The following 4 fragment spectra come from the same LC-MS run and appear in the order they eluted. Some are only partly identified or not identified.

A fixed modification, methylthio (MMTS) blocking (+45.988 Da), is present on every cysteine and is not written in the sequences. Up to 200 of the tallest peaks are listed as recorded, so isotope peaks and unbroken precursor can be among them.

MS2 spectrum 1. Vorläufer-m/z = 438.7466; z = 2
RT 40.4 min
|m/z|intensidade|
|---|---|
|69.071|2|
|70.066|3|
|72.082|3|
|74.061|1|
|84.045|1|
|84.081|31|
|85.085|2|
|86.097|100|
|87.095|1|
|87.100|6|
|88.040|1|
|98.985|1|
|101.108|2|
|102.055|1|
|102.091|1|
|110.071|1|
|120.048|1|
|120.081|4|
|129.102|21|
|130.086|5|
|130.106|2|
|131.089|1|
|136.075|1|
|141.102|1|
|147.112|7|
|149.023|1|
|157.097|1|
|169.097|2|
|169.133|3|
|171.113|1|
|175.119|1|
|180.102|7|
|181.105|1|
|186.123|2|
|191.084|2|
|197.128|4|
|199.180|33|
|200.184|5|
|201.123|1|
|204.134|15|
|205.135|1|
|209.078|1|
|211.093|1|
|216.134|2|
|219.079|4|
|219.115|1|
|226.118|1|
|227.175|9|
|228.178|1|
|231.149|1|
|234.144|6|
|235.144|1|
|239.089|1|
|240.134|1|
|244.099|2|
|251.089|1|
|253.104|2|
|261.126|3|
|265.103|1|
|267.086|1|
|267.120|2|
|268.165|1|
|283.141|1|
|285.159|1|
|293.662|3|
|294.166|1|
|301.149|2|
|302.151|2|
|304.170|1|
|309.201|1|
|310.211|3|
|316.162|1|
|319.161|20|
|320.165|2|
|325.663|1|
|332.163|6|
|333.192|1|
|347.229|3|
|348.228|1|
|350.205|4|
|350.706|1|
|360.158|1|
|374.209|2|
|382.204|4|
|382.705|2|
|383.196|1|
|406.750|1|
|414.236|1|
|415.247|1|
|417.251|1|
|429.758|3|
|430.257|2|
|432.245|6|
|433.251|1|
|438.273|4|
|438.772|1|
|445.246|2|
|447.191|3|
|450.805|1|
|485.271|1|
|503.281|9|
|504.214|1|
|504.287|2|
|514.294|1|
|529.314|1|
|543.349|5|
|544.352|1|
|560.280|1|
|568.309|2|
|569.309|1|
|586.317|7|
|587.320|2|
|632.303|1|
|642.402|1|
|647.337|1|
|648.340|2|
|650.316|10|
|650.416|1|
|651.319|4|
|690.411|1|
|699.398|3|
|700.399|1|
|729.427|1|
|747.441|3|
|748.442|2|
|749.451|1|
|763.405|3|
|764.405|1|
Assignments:
imm K-NH3	84.08
imm K-NH3 13C	85.09
imm L/I	86.10
imm L/I 13C	87.10
imm D	88.04
imm K	101.11
y1-H2O	129.10
y1-NH3	130.09
y1-H2O 13C	130.11
y1-NH3 13C	131.09
y1	147.11
b2	201.12
y2	204.13
y2 13C	205.14
a3	304.17
b3	332.16
internal LMD	360.16
b4	447.19
b5	560.28
Peptide call: SLMDIIGK, 0.45; else LLADMVSK, 0.05; else another sequence or form, 0.50
The fragments do not clearly separate these candidates.
Apparently also in the isolation window: KGFPVLSK, 2+, precursor 438.27. Ions: b2 186.12, y2 234.14, b3 333.19, y3 347.23, b5 529.31, y5 543.35, b6 642.40, b7 729.43, y7 747.44

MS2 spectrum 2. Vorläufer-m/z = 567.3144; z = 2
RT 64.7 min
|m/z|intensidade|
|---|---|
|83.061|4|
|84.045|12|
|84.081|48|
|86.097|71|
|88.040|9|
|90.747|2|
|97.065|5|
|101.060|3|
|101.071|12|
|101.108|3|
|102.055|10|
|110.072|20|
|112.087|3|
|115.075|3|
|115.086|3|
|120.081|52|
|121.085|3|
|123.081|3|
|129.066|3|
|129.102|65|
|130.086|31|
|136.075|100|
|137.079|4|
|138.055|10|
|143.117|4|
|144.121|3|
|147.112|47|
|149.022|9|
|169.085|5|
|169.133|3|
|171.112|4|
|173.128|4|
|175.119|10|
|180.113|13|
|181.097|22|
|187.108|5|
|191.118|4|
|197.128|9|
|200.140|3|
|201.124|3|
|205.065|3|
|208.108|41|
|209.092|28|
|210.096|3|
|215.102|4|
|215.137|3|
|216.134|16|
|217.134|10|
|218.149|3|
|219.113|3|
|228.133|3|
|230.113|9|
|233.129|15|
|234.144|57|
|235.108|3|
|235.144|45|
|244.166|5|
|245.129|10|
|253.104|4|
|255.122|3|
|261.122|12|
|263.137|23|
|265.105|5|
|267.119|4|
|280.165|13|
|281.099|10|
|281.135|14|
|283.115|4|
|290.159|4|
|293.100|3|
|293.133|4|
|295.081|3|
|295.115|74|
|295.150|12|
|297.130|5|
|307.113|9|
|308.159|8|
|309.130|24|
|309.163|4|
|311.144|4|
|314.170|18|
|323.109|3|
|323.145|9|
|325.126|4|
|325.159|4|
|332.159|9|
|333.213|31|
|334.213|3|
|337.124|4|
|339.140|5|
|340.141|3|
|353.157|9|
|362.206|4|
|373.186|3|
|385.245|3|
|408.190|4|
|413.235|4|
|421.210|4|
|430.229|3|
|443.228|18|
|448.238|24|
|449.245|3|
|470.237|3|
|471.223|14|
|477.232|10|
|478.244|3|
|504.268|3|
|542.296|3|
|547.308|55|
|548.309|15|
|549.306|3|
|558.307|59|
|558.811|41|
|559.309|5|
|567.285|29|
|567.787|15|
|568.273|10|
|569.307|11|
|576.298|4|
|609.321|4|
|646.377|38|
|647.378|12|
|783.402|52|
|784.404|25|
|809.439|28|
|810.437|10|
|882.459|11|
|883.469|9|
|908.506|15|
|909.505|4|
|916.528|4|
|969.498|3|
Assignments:
imm Q-NH3	84.05
imm K-NH3	84.08
imm D	88.04
a1	101.07
imm K	101.11
y1-H2O	129.10
y1-NH3	130.09
imm Y	136.08
imm Y 13C	137.08
y1	147.11
internal PV-CO	169.13
internal VS	187.11
internal PV	197.13
b2-H2O	208.11
b2-NH3	209.09
b2-NH3 13C	210.10
internal VD	215.10
y2-H2O	216.13
y2	234.14
internal VY-CO	235.14
internal VY	263.14
b3-NH3	308.16
internal VVD	314.17
y3	333.21
y3 13C	334.21
internal VYV	362.21
internal VVDV	413.24
y4-H2O	430.23
y4	448.24
y4 13C	449.25
b4-H2O	470.24
b4-NH3	471.22
internal YVVD	477.23
y5	547.31
y5 13C	548.31
precursor-H2O 2+	558.31
precursor-H2O 2+ 13C	558.81
precursor-H2O 2+ 13C2	559.31
b5-H2O	569.31
y6	646.38
y6 13C	647.38
b7-H2O	783.40
b7-H2O 13C	784.40
y7	809.44
y7 13C	810.44
y8	908.51
y8 13C	909.51
b9-H2O	969.50
Peptide call: QPVYVVDVSK, 0.99
Calculated monoisotopic mass: 1132.6128 Da
Stretches of unproven order: Q1-P2

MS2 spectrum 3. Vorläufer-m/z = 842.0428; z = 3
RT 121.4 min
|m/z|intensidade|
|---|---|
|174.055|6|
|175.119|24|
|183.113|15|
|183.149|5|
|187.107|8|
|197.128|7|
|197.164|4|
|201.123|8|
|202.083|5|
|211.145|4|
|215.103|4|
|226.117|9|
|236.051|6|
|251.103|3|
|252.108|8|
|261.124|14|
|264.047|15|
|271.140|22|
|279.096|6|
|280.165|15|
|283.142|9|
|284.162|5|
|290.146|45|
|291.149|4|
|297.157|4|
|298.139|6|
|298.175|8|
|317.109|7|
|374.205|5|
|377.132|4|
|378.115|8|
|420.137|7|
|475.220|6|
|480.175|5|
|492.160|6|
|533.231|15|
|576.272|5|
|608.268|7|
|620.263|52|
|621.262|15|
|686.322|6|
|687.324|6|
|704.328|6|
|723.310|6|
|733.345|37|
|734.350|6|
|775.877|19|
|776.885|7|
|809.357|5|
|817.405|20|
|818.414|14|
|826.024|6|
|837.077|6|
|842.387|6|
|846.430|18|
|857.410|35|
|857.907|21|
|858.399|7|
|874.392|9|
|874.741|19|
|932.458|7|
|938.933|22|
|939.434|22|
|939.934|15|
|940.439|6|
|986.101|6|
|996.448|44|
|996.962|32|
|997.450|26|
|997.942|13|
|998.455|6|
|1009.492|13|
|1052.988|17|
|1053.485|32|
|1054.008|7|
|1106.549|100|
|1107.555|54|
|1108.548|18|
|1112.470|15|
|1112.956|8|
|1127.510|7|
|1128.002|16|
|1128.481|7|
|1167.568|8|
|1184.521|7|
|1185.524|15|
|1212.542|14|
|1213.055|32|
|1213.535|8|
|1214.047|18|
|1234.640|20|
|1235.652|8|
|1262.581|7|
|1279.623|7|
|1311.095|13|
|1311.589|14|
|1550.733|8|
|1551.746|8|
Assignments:
y1	175.12
internal IS-H2O	183.11
internal IS	201.12
internal SGG	202.08
internal NC-CO	236.05
internal YS	251.10
internal PY	261.12
internal NC	264.05
b3	271.14
internal DY	279.10
y2	290.15
y2 13C	291.15
internal SGGD	317.11
internal PYL	374.21
internal NCI	377.13
internal CID	378.12
b4	420.14
internal NCID	492.16
y6	620.26
y6 13C	621.26
y7	733.35
y7 13C	734.35
y15 2+	775.88
y8	846.43
y16 2+	857.41
y16 2+ 13C	857.91
y17 2+	938.93
y17 2+ 13C	939.43
y17 2+ 13C2	939.93
y17 2+ 13C3	940.44
b18 2+	996.45
y9	1009.49
y19 2+	1052.99
y19 2+ 13C	1053.49
y10	1106.55
y10 13C	1107.56
y21 2+	1184.52
y11	1234.64
y11 13C	1235.65
y15	1550.73
y15 13C	1551.75
Peptide call: GVNCIDYYSGGDKPYLISGADDR, 0.99
Calculated monoisotopic mass: 2523.1046 Da
Stretches of unproven order: G1-V2, I5-D6, S9-D12, G19-D21

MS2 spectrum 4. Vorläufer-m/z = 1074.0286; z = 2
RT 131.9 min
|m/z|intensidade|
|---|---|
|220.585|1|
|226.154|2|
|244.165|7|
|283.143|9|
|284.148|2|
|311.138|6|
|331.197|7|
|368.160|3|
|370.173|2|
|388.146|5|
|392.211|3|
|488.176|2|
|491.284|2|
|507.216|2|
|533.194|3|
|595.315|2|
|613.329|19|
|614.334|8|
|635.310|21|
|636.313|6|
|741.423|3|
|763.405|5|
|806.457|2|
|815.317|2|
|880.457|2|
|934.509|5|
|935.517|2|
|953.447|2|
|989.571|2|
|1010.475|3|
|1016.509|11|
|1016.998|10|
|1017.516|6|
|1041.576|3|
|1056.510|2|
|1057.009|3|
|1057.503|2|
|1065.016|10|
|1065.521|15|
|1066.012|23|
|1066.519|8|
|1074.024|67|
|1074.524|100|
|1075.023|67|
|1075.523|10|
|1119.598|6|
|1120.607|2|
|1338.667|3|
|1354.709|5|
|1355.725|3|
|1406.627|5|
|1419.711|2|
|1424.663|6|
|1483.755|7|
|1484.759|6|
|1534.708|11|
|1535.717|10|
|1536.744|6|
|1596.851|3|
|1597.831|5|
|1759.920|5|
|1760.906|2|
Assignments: no assignments
Peptide call: unassigned

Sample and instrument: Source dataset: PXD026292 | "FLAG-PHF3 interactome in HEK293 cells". Sample origin: Homo sapiens. The study identifies PHF3 as a reader of the phosphorylated RNA polymerase II C-terminal domain and a regulator of transcription and mRNA stability. This dataset maps the PHF3 interactome: FLAG-tagged PHF3 was transiently expressed in HEK293T cells and immunoprecipitated with anti-FLAG beads, with empty-vector immunoprecipitations as controls, across several independent experiments. Protease for the digest: trypsin. MS instrument: Q Exactive | fragmentation: HCD.